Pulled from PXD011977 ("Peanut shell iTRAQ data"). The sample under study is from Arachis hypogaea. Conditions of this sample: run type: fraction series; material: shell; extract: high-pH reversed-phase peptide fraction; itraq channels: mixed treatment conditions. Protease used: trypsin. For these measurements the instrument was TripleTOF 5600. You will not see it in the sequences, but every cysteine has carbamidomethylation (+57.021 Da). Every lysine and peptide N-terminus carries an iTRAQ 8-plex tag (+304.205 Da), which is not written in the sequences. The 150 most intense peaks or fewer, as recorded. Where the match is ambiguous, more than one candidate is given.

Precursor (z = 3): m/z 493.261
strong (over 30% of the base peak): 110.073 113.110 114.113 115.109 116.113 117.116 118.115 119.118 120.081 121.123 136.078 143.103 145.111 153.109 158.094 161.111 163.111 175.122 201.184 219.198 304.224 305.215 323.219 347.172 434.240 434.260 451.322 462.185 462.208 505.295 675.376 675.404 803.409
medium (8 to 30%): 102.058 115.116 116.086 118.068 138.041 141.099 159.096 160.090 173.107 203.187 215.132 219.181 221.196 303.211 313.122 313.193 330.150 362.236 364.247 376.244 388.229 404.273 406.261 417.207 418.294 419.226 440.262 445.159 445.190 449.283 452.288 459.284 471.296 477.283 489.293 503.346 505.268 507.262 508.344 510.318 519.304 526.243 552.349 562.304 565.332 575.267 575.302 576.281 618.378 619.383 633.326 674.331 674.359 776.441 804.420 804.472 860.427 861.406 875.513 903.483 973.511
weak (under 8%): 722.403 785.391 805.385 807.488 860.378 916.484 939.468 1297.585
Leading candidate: EALGEVLN(deam)GDR
Confidence: firm
Modifications: deamidation on N8 | Formula: C55[13C]7H104N17[15N]O23 | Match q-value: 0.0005
Assigned peaks: 175.122 y1, 347.172 y3, 462.208 y4, 674.359 y6, 803.409 y7, 860.427 y8, 973.511 y9, 434.260 b1, 505.295 b2, 618.378 b3, 675.404 b4, 158.094 y1-NH3, 330.150 y3-NH3, 785.391 y7-H2O, 406.261 a1, 305.215 tag ion, 113.110 tag reporter, 114.113 tag reporter, 115.109 tag reporter, 115.116 tag reporter, 116.113 tag reporter, 117.116 tag reporter, 118.115 tag reporter, 119.118 tag reporter